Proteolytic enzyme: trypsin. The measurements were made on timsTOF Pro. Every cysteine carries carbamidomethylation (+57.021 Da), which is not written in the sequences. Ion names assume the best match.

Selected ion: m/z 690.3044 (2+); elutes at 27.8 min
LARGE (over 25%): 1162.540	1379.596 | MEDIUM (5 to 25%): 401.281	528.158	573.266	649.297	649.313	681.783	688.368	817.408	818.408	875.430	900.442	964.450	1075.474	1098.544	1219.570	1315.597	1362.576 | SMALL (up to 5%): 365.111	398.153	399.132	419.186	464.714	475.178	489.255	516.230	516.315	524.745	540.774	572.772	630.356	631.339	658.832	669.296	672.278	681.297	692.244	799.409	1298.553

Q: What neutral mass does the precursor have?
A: The value is 1378.594 Da, the product of (m/z − 1.00728) and 2.

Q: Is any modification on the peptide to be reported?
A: Reportable modification: yes; oxidation on M5.

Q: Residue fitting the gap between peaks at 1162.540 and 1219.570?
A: Taking the difference yields 57.030, in agreement with glycine (G), residue mass 57.021.

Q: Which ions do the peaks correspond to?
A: y3+ = 401.281; y4+ = 516.315; y5+ = 631.339; y6+ = 688.368; y7+ = 817.408; y8+ = 964.450; y10+ = 1162.540; y11+ = 1219.570; b6+ = 692.244; y7-H2O+ = 799.409; y8-CH4SO+ = 900.442; y10-CH4SO+ = 1098.544; y10-H2O++ = 572.772; y10-NH3++ = 573.266; b4-H2O+ = 398.153; parent-H2O++ = 681.297; parent-NH3++ = 681.783; parent+ = 1379.596

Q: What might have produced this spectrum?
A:
1. CGPTM[Oxidation]EGDDLLR | 99%

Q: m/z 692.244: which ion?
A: You are looking at b6+ at m/z 692.244, which corresponds to the first 6 residues (CGPTME), charge 1+.

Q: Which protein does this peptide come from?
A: Phospho-2-dehydro-3-deoxyheptonate aldolase (CCNA_02385, A0A0H3CBY3), residues 293 to 304.

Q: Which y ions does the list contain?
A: y3, y4, y5, y6, y7, y8, y10 and y11.